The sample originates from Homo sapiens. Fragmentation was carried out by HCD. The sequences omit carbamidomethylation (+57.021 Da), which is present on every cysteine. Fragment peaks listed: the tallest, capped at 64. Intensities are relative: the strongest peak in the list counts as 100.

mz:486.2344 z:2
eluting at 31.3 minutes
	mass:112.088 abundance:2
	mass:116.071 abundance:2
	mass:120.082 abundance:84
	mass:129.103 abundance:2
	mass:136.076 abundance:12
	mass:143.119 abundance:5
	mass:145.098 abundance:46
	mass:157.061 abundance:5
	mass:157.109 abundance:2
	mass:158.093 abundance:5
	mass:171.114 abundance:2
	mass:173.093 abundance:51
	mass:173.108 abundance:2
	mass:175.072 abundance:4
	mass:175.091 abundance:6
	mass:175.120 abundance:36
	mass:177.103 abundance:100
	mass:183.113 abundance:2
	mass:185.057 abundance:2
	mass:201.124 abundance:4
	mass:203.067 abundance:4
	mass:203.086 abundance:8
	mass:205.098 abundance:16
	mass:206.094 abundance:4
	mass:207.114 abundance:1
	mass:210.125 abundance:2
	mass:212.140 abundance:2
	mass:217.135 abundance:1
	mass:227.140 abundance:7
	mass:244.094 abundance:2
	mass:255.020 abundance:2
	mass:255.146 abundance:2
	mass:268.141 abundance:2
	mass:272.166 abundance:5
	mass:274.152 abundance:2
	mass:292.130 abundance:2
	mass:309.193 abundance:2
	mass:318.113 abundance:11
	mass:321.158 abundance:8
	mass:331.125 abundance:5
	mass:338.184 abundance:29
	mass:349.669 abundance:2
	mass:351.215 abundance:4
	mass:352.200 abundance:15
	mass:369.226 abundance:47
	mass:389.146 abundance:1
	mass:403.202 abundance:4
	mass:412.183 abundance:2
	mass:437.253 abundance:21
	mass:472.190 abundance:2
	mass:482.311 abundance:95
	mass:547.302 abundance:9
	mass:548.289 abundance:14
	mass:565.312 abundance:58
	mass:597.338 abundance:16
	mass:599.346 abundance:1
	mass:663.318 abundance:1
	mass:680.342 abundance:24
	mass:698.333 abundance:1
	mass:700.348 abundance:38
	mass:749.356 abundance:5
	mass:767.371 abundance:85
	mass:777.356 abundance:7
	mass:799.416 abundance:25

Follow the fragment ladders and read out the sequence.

In neutral form, the 2+ precursor at m/z 486.2344 has a mass of 970.454 Da.

y-ion ladder, read starting at the C-terminus, from H2O plus a proton (19.018):
y1 175.120: +156.102 = R
y2 338.184: +163.064 = Y
y3 437.253: +99.069 = V
y4 565.312: +128.059 = Q
y5 680.342: +115.030 = D
y6 767.371: +87.029 = S
From the last y ion to the intact peptide (MH+): 204.09 = a gap that could be F + G

b series (read from the N-terminus; start 1.007, a proton):
b2 205.098: +204.091 = a gap that could be F + G
b3 292.130: +87.032 = S

These steps get as far as [gap 204.091]SDQVYR, leaving the gaps open.

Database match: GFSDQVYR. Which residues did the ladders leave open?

Gap 204.091 -> GF (204.090)
Total: 970.451 Da calculated, 970.454 Da from the precursor.

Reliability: very strong
Fragment assignments: y1 +R 175.12; y2 +Y 338.18; y3 +V 437.25; y4 +Q 565.31; y5 +D 680.34; y6 +S 767.37; b2 +GF 205.10; b3 +S 292.13; y1-H2O 157.11; y1-NH3 158.09; y2-NH3 321.16; y4-H2O 547.30; y4-NH3 548.29; y5-NH3 663.32; y6-H2O 749.36; b4-H2O 389.15; a2 177.10; internal SD-CO 175.07; internal SD-H2O 185.06; internal SD 203.07; internal DQ 244.09; internal SDQ 331.13; Imm-R-NH3 112.09; Imm-F 120.08; Imm-Y 136.08